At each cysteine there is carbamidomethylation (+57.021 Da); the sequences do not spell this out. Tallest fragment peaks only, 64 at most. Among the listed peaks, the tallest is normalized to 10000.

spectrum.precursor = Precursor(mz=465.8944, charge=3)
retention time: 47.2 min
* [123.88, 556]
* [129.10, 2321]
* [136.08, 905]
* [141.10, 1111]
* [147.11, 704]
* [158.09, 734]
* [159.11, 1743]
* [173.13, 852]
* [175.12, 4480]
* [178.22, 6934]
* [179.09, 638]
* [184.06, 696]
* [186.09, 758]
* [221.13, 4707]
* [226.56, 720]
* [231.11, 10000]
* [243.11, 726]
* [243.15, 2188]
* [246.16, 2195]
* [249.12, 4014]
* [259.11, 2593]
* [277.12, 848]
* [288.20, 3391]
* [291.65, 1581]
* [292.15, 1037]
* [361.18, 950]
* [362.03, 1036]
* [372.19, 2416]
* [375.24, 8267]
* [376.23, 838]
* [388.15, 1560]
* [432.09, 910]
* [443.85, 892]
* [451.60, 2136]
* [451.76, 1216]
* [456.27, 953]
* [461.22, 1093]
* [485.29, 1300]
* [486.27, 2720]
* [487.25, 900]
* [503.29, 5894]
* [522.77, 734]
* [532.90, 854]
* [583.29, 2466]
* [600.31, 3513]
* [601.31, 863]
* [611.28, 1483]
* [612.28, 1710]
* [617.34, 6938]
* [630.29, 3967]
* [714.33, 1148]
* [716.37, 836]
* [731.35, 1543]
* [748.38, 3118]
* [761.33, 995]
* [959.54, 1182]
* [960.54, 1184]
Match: EFEK(+114.04)MNQSLR, probability 0.99
Modifications: a diglycine remnant of ubiquitin on K4; Calculated monoisotopic mass: 1394.6612 Da; Precursor error: +0.1 ppm; Protein's organism: Homo sapiens; Observed mass: 1394.661 Da
Ions assigned:
158.09  y1-NH3
175.12  y1
243.11  internal-NQ
243.15  y4-H2O 2+
249.12  a2
259.11  b2-H2O
277.12  b2
288.20  y2
372.19  internal-EK(+114.04)
375.24  y3
388.15  b3-H2O
485.29  y4-H2O
486.27  y4-NH3
487.25  y7-NH3 2+
503.29  y4
600.31  y5-NH3
611.28  b9 2+
617.34  y5
630.29  b4-H2O
731.35  y6-NH3
748.38  y6
761.33  b5-H2O

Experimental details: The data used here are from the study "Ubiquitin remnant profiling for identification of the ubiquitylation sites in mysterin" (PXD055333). The specimen is from Homo sapiens. Sample conditions: strain: HEK293T; material: cells; extract: K-ε-GG ubiquitin remnant peptide enrichment. Protein cleavage by trypsin. The instrument was Orbitrap Fusion Lumos, and the fragmentation method was HCD.